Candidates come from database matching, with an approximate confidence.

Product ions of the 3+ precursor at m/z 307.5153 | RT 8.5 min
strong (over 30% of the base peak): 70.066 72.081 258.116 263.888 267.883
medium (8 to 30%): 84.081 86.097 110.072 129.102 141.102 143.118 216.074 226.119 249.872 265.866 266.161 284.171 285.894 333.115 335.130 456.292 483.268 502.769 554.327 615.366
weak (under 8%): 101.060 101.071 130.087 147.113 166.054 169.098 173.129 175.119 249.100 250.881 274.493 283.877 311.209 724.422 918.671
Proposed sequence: VPAGLAQHK (prob. 98%)
PTMs: none
Formula: C41H69N13O11
Error: +0.1 ppm
Intensity explained: 41%
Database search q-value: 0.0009
Protein: Decorin (Dcn, P28654)
Residues: 279-287
Precursor neutral mass: 919.524 Da
Stretches of unproven order: A3-L5, A6-Q7
Ion assignments: 70.066 = imm(P), 72.081 = imm(V), 84.081 = imm(K-NH3), 86.097 = imm(L/I), 101.071 = imm(Q), 110.072 = imm(H), 129.102 = y1-H2O, 130.087 = y1-NH3, 147.113 = y1, 226.119 = int. PAG, 266.161 = y2-H2O, 274.493 = y8^3, 284.171 = y2, 483.268 = y4, 724.422 = y7

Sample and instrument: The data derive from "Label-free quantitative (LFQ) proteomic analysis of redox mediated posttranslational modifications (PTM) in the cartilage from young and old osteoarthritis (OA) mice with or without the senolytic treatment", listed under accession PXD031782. In terms of species, the sample is from Mus musculus. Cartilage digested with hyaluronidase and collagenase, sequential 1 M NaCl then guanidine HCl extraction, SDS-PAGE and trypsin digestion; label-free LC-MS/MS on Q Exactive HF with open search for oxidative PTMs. Conditions of this sample: strain: C57BL/6; material: knee joint cartilage; health: osteoarthritis (anterior cruciate ligament transection). The digest was prepared with trypsin. Tandem mass spectra were obtained on Q Exactive HF.